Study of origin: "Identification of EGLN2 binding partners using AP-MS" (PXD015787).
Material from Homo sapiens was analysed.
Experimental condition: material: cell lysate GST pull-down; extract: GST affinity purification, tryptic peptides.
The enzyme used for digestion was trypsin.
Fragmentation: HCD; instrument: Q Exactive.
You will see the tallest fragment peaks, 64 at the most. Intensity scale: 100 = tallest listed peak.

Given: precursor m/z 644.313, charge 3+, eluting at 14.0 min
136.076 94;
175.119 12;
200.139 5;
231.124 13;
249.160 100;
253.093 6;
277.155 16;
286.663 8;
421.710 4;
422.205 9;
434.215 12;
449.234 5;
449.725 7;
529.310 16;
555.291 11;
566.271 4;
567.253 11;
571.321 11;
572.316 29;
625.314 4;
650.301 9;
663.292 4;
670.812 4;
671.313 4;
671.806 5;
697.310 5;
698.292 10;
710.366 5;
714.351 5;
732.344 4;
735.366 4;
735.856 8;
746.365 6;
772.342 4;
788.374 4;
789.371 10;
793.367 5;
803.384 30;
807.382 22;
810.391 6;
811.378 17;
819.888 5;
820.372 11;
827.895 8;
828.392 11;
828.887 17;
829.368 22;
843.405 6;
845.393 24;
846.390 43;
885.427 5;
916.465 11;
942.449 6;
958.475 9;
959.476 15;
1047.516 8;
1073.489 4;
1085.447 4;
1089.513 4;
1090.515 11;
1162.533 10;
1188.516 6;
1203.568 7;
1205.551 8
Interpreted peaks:
y1 +R: 175.12
y4 +PK(ac)E: 571.32
y6 +GC(cam): 788.37
y7 +G: 845.39
y8 +L: 958.48
y9 +M: 1089.51
y10 +N: 1203.57
y11++ +H: 670.81
y14++ +ADK: 827.90
b2 +YI: 277.16
b7++: 421.71
b6-H2O: 710.37
b12-H2O++: 671.81
a2: 249.16
immonium Y: 136.08
y11++ iso1: 671.31
y14++ iso1: 828.39
y14++ iso2: 828.89
Top candidate: YIADKHNMLGGC(cam)PK(ac)ER
How sure: medium, 75%
Could also be: another sequence or form, very low, 25%
Precursor neutral mass: 1929.917 Da